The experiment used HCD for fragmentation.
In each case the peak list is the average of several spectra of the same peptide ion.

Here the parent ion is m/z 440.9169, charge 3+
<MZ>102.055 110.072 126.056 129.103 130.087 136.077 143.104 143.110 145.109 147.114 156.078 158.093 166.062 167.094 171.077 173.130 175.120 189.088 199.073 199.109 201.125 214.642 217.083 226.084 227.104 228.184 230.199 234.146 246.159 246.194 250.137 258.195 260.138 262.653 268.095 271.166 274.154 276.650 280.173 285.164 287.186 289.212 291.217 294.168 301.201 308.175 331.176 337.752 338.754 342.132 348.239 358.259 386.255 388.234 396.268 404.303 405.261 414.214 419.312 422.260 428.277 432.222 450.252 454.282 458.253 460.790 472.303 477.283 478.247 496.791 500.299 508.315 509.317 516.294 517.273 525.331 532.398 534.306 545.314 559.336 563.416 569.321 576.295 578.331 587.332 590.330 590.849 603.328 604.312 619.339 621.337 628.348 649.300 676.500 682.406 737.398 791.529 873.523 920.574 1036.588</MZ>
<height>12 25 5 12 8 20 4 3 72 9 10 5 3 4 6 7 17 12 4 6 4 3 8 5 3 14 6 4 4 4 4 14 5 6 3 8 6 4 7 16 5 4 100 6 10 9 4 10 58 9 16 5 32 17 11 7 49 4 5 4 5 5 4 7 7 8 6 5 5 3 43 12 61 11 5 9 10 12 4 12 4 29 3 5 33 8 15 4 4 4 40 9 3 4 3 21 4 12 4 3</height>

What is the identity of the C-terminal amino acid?
The residue is lysine (K).

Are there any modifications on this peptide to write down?
Yes, an iTRAQ 4-plex tag on the N-terminus and an iTRAQ 4-plex tag on K9.

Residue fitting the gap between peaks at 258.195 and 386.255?
Observed 128.060, residue mass 128.059, matched to glutamine (Q).

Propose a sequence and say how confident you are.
{"[iTRAQ4plex]-LQNSLSENK[iTRAQ4plex]": "99%"}

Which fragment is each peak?
y1+ at 291.217 | y2+ at 405.261 | y3+ at 534.306 | y4+ at 621.337 | b1+ at 258.195 | b2+ at 386.255 | b3+ at 500.299 | b4+ at 587.332 | y2-NH3+ at 388.234 | y3-H2O+ at 516.294 | y3-NH3+ at 517.273 | y4-H2O+ at 603.328 | y4-NH3+ at 604.312 | b4-H2O+ at 569.321 | b5-H2O+ at 682.406 | a1+ at 230.199 | a2+ at 358.259 | a3+ at 472.303 | a4+ at 559.336 | E immonium at 102.055 | whole tag at 145.109

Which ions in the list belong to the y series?
y1, y2, y3 and y4.

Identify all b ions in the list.
b1, b2, b3 and b4.

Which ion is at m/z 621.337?
At m/z 621.337: y4+, corresponding to the last 4 residues (SENK), charge 1+.